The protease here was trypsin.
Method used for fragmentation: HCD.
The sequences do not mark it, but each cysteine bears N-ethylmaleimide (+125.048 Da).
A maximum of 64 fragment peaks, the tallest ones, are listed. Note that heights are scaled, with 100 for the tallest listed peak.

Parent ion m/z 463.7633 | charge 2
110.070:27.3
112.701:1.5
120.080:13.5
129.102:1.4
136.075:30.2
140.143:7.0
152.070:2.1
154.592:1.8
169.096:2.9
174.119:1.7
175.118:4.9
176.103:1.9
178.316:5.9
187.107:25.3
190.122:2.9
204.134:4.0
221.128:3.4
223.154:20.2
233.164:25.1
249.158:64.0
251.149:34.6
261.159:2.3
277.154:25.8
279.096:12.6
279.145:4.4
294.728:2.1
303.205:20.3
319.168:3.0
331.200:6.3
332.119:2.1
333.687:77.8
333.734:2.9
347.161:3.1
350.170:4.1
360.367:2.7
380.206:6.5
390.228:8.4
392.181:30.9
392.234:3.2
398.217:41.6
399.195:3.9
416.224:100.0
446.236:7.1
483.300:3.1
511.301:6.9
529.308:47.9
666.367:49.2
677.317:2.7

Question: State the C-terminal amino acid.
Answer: Arginine, i.e. R.

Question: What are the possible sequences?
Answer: FIHLPSGR
Conf.: 99%

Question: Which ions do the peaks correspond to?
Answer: 110.070 imm(H); 120.080 imm(F); 175.118 y1; 223.154 internal IH-CO; 233.164 a2; 251.149 internal IH; 261.159 b2; 319.168 y3; 333.687 y6++; 380.206 b3-H2O; 390.228 y7++; 398.217 b3; 399.195 y4-NH3; 416.224 y4; 511.301 b4; 529.308 y5; 666.367 y6